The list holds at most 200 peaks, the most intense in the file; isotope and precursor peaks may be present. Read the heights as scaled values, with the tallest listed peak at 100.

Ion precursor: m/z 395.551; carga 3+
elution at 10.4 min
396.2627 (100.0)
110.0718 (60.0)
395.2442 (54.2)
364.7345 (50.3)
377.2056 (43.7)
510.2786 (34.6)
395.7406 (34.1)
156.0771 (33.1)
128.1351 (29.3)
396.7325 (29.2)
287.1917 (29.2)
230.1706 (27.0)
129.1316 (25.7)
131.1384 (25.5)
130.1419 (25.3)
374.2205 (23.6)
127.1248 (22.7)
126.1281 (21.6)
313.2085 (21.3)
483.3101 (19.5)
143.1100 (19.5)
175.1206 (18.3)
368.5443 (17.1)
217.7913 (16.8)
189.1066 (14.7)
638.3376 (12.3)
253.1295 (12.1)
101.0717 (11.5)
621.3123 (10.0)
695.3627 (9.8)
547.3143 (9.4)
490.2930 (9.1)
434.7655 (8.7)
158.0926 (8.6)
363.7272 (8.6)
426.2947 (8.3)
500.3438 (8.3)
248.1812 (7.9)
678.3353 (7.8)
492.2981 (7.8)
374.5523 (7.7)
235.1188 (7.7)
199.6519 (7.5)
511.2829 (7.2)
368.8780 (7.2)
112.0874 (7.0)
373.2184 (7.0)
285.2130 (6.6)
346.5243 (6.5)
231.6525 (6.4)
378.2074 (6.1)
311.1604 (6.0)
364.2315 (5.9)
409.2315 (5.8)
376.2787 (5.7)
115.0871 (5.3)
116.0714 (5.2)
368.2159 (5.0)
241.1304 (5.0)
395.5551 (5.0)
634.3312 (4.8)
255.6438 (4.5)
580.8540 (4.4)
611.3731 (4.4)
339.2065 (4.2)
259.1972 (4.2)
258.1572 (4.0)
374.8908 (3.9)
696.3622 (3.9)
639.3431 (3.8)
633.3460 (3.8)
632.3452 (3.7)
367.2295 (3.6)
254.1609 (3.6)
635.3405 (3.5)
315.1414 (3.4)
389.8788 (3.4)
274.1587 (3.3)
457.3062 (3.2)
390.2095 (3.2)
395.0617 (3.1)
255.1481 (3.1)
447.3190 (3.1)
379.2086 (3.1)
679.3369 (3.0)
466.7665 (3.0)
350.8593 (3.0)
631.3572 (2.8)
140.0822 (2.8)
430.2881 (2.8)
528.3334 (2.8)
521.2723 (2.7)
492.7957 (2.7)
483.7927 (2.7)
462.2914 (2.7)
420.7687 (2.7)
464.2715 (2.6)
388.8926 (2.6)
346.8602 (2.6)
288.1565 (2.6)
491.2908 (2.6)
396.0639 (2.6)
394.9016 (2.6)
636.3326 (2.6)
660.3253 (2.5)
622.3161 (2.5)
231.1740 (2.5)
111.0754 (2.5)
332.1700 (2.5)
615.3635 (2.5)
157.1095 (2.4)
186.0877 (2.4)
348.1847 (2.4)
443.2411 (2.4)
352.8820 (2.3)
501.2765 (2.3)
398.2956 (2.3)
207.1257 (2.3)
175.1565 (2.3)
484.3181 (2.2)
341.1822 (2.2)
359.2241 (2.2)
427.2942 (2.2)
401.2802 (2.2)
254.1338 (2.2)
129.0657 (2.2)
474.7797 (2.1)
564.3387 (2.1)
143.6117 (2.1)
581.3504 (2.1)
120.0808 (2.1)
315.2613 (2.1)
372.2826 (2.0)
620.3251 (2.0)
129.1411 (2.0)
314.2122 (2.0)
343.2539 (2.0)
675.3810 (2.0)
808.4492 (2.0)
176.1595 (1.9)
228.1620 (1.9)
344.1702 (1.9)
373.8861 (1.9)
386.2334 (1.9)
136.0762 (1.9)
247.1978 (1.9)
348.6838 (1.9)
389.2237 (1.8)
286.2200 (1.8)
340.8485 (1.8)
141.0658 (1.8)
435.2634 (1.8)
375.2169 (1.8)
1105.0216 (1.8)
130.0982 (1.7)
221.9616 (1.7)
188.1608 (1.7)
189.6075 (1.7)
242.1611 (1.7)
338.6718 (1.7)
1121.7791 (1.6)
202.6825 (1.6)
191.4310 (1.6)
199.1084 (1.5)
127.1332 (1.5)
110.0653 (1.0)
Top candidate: [TMT6plex]-M[Oxidation]LGQTRPH
Est. probability: 0.99
Modified residues: a TMT 6/10/11-plex tag on the N-terminus and oxidation on M1; Theoretical neutral mass: 1183.6335 Da; Explained intensity: 43%; Bond coverage: 7 of 7; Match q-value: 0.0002; Protein match: Focal adhesion kinase 1 (Ptk2, O35346); Species: Rattus norvegicus; Residues whose order the peaks leave open: none
Assigned peaks:
immonium Q: 101.0717
immonium H: 110.0718
immonium H M+1: 111.0754
immonium R-NH3: 112.0874
tag reporter: 126.1281
tag reporter: 127.1248
tag reporter: 127.1332
tag reporter: 128.1351
tag reporter: 129.1316
tag reporter: 129.1411
tag reporter: 130.1419
tag reporter: 131.1384
y(1): 156.0771
whole tag: 230.1706
whole tag M+1: 231.1740
y(2)-H2O: 235.1188
y(2): 253.1295
y(2) M+1: 254.1338
y(4)^2: 255.6438
y(5)-NH3^2: 311.1604
y(6)^2: 348.1847
y(6)^2 M+1: 348.6838
p-CH4SO^3: 374.2205
p-CH4SO^3 M+1: 374.5523
b(1): 377.2056
b(1) M+1: 378.2074
b(1) M+2: 379.2086
p-NH3^3: 389.8788
p-NH3^3 M+1: 390.2095
p^3: 395.5551
y(3): 409.2315
b(2)-CH4SO: 426.2947
b(2)-CH4SO M+1: 427.2942
internal GQTR: 443.2411
a(2): 462.2914
b(6)^2: 466.7665
b(2): 490.2930
y(4): 510.2786
y(4) M+1: 511.2829
b(3): 547.3143
b(4)-CH4SO: 611.3731
y(5)-H2O: 620.3251
y(5)-NH3: 621.3123
y(5)-NH3 M+1: 622.3161
y(5): 638.3376
y(5) M+1: 639.3431
b(4): 675.3810
y(6)-NH3: 678.3353
y(6)-NH3 M+1: 679.3369
y(6): 695.3627
y(6) M+1: 696.3622
y(7): 808.4492

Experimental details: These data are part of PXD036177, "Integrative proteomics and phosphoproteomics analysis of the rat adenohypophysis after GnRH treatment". Taxonomy: Rattus norvegicus. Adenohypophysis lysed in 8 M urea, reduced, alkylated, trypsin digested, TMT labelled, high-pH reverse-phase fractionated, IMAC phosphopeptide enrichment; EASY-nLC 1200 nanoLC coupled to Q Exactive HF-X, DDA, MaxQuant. The sample: material: adenohypophysis; multiplexed conditions: negative control and GnRH (gonadorelin) treated. Proteins were subjected to digestion with trypsin. Fragment ions were generated by HCD.